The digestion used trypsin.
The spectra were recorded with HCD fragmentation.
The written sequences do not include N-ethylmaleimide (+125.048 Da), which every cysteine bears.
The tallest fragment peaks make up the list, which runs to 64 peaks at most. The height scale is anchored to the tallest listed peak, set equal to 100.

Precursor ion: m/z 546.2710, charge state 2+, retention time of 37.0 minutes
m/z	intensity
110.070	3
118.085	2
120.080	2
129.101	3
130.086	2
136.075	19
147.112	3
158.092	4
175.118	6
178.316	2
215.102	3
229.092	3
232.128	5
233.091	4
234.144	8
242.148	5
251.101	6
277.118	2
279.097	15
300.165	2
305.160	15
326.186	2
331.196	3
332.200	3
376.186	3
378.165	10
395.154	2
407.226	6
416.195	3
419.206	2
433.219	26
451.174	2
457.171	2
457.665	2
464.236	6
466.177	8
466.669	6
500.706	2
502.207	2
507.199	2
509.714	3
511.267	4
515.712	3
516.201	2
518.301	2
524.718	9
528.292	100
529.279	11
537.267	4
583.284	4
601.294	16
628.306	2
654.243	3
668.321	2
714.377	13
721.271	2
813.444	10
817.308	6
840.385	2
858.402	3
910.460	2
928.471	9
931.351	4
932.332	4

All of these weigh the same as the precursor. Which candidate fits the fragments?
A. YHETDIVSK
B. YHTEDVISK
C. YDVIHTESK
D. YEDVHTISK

The answer is C. Matching b and y ions: 4 for A, 4 for B, 12 for C and 5 for D.

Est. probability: 0.99
Assigned peaks:
  147.112 y1
  234.144 y2
  464.236 y4
  601.294 y5
  714.377 y6
  813.444 y7
  407.226 y7^2+
  928.471 y8
  279.097 b2
  378.165 b3
  628.306 b5
  858.402 b7
  129.101 y1-H2O
  130.086 y1-NH3
  583.284 y5-H2O
  910.460 y8-H2O
  840.385 b7-H2O
  251.101 a2
  537.267 precursor-H2O^2+
  110.070 immonium H
  136.075 immonium Y